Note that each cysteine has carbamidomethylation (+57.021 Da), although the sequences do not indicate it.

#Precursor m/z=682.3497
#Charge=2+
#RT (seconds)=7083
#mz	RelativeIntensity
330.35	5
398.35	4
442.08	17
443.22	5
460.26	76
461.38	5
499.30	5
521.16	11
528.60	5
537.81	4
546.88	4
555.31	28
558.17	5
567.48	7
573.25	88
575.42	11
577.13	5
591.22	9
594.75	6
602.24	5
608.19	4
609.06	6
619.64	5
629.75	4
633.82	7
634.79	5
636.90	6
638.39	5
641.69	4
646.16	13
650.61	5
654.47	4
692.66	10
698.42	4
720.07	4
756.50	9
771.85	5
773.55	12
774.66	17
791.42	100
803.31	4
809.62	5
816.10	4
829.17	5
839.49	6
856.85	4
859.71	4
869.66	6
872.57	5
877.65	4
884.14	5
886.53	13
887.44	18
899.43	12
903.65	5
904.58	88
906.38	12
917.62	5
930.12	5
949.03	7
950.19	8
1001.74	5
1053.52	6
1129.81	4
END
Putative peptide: VTFVNMVLPNTE (99%)
Molecular formula: C61H98N14O19S
Precursor mass error: -0.4 ppm
Backbone bonds with an ion: 3 of 11
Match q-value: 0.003
Protein's organism: Schizosaccharomyces pombe
Measured neutral mass: 1362.685 Da
Order not fixed by the main ion series: V1-V7, N10-E12
Fragment matches: 460.26 -> y4, 573.25 -> y5, 791.42 -> b7, 904.58 -> b8, 1001.74 -> b9, 555.31 -> y5-H2O, 654.47 -> y6-H2O, 899.43 -> y8-H2O, 773.55 -> b7-H2O, 886.53 -> b8-H2O, 887.44 -> b8-NH3, 461.38 -> y4 iso1

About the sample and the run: The sample was sourced from Schizosaccharomyces pombe OY26. Enzymatic digestion was performed using Glu-C. Spectra from LTQ Orbitrap Elite, fragmentation method CID. Low-resolution MS/MS; allow 0.5 m/z on fragment masses.